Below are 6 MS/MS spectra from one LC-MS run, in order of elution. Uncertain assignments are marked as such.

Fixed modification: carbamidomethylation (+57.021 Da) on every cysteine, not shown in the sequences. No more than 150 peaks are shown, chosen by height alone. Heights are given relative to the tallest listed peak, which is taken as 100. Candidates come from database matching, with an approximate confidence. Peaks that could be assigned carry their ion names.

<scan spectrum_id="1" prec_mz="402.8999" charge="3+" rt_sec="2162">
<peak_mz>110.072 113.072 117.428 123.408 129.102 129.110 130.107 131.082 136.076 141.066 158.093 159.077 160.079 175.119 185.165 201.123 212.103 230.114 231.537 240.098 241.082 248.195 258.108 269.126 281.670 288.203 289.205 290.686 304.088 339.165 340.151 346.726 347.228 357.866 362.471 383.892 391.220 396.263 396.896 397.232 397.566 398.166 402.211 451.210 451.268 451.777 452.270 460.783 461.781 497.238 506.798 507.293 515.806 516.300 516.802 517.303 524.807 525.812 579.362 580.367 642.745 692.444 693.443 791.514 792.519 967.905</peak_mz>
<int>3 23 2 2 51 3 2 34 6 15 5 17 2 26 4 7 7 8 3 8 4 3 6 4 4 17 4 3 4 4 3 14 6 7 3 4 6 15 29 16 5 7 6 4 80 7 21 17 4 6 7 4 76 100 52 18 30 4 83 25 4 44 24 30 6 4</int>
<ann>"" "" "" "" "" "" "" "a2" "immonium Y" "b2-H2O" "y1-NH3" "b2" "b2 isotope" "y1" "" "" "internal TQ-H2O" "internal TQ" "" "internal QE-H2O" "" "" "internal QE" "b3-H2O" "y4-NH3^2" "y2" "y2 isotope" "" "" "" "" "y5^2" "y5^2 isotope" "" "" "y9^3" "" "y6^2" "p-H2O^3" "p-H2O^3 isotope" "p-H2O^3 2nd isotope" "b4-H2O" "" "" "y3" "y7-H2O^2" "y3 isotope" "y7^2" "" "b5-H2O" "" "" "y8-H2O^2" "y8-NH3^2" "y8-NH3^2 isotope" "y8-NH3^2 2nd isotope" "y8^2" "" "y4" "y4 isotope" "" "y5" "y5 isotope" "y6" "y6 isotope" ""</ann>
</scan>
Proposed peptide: GTQEVLKYLR, probability 0.99

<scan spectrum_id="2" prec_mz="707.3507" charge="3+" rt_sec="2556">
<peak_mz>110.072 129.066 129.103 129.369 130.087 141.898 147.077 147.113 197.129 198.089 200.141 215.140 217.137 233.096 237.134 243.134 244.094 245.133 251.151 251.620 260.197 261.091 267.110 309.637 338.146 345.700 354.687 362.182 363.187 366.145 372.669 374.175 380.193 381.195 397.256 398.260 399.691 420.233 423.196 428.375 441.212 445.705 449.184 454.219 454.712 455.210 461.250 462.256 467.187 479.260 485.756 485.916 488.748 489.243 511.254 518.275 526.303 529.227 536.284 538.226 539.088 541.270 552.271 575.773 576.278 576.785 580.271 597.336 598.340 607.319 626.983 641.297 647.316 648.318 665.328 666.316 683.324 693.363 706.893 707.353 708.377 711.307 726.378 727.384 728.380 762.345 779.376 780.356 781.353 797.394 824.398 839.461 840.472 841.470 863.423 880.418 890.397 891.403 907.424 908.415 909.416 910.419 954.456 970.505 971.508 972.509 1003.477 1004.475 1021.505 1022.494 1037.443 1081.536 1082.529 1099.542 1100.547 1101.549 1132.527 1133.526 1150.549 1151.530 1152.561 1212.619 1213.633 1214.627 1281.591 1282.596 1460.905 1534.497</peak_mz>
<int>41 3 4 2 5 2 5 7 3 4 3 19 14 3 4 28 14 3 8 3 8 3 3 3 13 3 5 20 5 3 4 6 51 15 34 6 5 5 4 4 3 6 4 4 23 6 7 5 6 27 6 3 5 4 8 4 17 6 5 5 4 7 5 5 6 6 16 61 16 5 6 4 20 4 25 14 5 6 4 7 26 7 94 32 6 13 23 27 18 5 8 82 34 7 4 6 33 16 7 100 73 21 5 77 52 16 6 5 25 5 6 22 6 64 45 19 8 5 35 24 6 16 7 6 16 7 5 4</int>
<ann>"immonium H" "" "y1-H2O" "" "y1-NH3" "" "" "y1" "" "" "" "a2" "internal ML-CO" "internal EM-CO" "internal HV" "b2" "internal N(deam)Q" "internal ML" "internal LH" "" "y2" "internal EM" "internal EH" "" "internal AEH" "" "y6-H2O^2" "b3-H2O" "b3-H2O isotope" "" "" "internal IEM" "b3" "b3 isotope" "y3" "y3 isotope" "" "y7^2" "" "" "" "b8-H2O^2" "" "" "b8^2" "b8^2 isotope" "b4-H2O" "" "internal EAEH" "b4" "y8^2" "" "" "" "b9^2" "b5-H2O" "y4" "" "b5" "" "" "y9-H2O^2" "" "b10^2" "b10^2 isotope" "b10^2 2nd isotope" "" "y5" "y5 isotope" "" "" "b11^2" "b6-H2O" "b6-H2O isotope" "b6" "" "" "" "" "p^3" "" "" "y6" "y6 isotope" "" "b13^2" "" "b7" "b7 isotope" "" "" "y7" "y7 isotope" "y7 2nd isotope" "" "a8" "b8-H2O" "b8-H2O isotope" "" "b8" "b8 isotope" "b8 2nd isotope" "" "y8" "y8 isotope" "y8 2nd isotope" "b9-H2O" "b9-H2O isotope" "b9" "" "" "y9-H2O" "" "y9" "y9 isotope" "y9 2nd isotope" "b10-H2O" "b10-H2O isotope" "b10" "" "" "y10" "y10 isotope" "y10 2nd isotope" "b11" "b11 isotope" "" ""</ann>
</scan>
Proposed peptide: ELHVGEN(deam)QIEMLEAEHLK, probability 0.75; else ELHVGENQ(deam)IEMLEAEHLK, probability 0.20
The peaks do not settle the modification site.

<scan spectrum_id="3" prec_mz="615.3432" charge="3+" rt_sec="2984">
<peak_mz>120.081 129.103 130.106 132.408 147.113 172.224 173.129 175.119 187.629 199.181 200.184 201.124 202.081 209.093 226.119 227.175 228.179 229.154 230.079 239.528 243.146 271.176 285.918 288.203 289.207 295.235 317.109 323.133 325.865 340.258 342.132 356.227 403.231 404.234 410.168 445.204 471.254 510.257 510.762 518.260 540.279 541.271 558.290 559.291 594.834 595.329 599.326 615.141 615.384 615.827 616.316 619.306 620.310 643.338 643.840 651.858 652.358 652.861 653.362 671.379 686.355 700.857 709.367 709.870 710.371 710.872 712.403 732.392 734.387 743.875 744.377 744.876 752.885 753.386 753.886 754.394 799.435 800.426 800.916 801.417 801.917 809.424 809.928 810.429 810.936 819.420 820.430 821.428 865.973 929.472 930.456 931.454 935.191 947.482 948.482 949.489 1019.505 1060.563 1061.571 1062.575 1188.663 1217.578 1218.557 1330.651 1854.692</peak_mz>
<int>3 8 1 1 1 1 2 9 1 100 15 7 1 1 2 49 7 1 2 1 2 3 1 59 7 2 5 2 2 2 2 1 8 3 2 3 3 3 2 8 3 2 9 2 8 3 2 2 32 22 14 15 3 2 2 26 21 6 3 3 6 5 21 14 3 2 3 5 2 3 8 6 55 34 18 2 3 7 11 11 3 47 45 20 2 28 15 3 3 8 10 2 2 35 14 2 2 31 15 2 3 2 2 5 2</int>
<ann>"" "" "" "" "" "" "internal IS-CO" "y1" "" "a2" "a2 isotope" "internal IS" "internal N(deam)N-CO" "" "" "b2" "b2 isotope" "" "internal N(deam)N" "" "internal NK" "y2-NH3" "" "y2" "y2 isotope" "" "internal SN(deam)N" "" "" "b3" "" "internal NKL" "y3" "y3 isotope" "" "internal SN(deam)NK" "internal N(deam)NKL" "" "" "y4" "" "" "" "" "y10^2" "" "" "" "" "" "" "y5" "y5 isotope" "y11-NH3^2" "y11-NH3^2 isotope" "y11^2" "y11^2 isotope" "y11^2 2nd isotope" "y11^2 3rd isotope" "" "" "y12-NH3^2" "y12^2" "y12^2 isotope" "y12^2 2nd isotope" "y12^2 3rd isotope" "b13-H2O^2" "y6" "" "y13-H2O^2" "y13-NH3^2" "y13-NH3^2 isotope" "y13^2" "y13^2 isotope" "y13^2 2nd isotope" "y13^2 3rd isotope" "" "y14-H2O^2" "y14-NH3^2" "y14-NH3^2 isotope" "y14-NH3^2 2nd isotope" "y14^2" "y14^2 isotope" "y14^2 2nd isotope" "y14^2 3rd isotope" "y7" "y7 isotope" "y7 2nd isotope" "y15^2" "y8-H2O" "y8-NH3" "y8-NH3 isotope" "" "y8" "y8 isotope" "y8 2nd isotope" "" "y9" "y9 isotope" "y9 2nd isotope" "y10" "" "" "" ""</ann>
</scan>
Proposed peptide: LIISN(deam)NKLQSLTDDLR, probability 0.99

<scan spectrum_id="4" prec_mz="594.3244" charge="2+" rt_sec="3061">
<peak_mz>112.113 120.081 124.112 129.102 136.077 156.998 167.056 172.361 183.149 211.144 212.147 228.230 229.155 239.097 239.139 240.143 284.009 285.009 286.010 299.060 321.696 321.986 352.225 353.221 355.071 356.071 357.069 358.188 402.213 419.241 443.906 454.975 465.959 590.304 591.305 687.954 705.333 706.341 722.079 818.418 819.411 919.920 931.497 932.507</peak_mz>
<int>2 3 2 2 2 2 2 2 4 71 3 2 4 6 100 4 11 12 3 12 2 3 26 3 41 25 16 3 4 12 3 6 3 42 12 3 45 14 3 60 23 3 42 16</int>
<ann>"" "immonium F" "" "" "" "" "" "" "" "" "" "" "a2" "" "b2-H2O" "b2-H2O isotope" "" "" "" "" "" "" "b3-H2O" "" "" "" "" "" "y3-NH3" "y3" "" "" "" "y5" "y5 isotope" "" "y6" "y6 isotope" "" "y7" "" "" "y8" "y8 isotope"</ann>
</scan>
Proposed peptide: (ac)-TLLLDGNPFR, probability 0.99

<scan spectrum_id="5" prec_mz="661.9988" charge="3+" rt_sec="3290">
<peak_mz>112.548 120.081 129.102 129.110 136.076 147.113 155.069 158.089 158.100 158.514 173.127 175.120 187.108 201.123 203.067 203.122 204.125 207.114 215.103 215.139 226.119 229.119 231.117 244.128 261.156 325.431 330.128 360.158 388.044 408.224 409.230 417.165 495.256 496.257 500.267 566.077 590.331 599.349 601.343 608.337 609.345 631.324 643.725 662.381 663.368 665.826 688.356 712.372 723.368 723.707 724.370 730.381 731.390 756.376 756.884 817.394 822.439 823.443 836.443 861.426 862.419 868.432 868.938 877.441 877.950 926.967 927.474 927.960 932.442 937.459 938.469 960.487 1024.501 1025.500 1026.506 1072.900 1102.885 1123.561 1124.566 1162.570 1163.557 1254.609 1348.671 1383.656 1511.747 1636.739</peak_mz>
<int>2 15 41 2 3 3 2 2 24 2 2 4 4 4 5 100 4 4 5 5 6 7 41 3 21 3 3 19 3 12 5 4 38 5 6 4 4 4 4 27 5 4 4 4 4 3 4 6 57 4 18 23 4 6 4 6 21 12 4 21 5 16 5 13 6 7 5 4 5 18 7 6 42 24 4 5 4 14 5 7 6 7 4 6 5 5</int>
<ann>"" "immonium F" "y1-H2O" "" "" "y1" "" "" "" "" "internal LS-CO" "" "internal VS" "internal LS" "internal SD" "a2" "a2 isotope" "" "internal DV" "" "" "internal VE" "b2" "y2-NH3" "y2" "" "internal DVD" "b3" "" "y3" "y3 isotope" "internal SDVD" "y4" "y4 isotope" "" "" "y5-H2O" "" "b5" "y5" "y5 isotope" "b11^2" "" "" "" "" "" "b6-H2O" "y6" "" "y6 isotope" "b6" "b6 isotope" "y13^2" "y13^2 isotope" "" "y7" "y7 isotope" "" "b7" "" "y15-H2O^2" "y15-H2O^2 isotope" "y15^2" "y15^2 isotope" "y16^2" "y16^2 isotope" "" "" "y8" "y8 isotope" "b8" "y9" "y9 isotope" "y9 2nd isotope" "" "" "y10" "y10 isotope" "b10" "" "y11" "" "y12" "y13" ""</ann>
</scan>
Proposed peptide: MVELKEMVSDVDLSFNK, probability 0.99

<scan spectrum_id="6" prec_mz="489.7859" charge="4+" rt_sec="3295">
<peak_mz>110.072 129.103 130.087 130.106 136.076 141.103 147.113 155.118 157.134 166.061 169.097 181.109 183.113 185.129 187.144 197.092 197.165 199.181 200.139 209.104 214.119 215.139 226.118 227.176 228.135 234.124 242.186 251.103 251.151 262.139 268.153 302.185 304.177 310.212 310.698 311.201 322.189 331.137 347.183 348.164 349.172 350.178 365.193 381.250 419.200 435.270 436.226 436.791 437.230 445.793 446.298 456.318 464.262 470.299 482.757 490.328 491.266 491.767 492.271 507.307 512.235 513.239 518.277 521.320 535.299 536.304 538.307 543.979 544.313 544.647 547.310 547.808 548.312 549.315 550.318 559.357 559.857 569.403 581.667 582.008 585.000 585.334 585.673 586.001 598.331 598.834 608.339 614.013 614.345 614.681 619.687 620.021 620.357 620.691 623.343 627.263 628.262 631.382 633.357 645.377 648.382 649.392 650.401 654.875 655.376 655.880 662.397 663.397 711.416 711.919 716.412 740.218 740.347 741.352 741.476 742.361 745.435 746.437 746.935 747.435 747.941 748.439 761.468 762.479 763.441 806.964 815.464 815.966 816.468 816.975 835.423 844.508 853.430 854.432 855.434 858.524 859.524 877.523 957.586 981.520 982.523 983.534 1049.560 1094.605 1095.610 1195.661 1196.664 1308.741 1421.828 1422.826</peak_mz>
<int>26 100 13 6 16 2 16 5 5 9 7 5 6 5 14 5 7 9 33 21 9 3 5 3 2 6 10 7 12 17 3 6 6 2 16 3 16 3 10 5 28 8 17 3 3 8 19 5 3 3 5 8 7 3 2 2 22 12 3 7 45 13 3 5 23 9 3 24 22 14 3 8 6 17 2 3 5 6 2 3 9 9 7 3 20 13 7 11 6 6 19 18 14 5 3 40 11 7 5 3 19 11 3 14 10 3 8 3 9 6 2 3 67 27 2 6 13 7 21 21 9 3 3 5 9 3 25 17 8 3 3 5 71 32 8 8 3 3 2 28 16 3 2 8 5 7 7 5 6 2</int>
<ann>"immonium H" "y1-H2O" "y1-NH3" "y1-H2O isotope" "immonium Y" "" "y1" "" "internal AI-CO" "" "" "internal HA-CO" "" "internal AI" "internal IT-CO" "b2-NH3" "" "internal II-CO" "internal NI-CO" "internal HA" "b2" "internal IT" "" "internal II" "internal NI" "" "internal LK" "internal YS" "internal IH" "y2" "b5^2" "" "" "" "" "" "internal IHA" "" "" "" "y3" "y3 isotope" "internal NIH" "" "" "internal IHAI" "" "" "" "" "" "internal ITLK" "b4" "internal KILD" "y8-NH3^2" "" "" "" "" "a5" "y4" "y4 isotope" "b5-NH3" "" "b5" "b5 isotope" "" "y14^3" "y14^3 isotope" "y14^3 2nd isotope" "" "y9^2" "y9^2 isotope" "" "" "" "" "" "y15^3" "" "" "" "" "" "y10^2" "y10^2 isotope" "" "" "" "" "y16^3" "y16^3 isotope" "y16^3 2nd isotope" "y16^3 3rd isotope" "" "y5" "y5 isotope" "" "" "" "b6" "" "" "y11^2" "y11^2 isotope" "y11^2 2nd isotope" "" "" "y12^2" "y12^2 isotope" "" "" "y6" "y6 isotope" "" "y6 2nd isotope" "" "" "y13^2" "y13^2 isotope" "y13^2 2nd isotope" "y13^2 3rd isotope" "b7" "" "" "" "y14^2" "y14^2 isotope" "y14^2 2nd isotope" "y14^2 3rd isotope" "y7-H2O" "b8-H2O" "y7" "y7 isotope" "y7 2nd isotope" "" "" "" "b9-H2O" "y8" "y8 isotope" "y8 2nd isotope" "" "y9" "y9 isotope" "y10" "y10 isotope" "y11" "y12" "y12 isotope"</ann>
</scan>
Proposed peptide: VNIHAIITLKILDYSDK, probability 0.99

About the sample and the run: This one is from Homo sapiens. Peptides were generated by digestion with trypsin. MS2 fragmentation method: HCD.